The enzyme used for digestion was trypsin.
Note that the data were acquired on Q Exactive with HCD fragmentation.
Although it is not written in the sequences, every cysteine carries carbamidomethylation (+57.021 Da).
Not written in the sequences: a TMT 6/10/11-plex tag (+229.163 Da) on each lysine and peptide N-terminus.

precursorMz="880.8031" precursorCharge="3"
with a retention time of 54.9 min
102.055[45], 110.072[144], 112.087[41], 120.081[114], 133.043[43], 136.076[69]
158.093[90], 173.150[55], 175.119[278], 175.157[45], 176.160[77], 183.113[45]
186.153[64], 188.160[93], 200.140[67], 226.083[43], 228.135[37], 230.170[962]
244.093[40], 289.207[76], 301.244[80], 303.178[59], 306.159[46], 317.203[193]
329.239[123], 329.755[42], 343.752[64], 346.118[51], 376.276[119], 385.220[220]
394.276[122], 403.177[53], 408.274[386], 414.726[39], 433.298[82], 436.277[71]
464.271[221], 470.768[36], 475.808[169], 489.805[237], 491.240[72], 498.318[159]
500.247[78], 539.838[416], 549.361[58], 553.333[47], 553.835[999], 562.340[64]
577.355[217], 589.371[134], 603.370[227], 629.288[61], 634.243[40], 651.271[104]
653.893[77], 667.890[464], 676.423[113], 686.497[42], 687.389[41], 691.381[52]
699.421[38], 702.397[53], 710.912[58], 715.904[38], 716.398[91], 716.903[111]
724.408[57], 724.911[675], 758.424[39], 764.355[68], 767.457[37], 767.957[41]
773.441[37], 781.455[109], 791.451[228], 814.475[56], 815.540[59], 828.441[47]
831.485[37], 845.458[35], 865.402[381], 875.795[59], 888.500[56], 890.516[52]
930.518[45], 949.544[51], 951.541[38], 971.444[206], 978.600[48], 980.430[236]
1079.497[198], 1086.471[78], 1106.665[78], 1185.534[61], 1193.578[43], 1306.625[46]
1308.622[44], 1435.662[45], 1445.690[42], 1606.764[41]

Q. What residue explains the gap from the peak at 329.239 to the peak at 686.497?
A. The gap comes to 357.258. The residue that fits is lysine (K) with a TMT 6/10/11-plex tag, residue mass 357.258.

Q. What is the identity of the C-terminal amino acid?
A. That is arginine (R).

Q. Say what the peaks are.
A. 175.119 [y1 +R], 306.159 [y2 +M], 491.240 [y4 +AN], 651.271 [y5 +C], 764.355 [y6 +L], 865.402 [y7 +T], 980.430 [y8 +D], 1079.497 [y9 +V], 1306.625 [y11 +NI], 1435.662 [y12 +E], 329.239 [b1 +V], 686.497 [b2 +K], 343.752 [b2++], 815.540 [b3 +E], 408.274 [b3++], 978.600 [b4 +Y], 489.805 [b4++], 1106.665 [b5 +Q], 553.835 [b5++], 603.370 [b6++ +V], 667.890 [b7++ +E], 724.911 [b8++ +N], 781.455 [b9++ +I], 888.500 [b11++ +VD], 158.093 [y1-NH3], 403.177 [y3-NH3], 634.243 [y5-NH3], 715.904 [b8-H2O++], 716.398 [b8-NH3++], 930.518 [b12-NH3++], 301.244 [a1], 200.140 [internal-QV-CO], 226.083 [internal-EN-H2O], 228.135 [internal-QV], 244.093 [internal-EN], 346.118 [internal-CAN], 102.055 [imm(E)], 112.087 [imm(R-NH3)], 133.043 [imm(C(cam))], 136.076 [imm(Y)], 230.170 [intact tag], 716.903 [b8-NH3++ M+1]

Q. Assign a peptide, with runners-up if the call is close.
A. VKEYQVENIVDTLCANMR
Confidence: 99%

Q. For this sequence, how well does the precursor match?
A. The m/z calculates to 880.8012, so the error is +2.2 ppm.

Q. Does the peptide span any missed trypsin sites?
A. 1: after K2.

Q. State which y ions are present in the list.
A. y1, y2, y4, y5, y6, y7, y8, y9, y11 and y12.